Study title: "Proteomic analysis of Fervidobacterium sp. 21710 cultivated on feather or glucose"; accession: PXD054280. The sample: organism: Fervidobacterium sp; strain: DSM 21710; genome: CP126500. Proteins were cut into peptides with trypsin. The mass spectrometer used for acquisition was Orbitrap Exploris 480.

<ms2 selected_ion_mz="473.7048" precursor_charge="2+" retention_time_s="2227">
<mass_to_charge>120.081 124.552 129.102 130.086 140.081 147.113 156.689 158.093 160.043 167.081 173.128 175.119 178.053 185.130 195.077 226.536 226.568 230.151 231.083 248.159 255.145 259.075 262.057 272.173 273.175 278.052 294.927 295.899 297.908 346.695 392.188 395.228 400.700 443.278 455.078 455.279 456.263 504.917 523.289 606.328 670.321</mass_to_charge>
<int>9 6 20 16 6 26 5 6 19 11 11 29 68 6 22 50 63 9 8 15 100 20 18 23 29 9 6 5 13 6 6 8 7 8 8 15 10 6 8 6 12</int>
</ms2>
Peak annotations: immonium F (120.081) | y1-H2O (129.102) | y1-NH3 (130.086) | y1 (147.113) | y2-H2O (230.151) | y2 (248.159) | b2-H2O (259.075) | y3 (395.228) | y4 (523.289) | y5 (670.321)
Sequence: EM(ox)M(ox)QFTK (99%)
Mods: oxidation on M2 and oxidation on M3
Intensity explained: 20%
Backbone bonds with an ion: 5 of 6
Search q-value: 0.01
Observed mass: 945.395 Da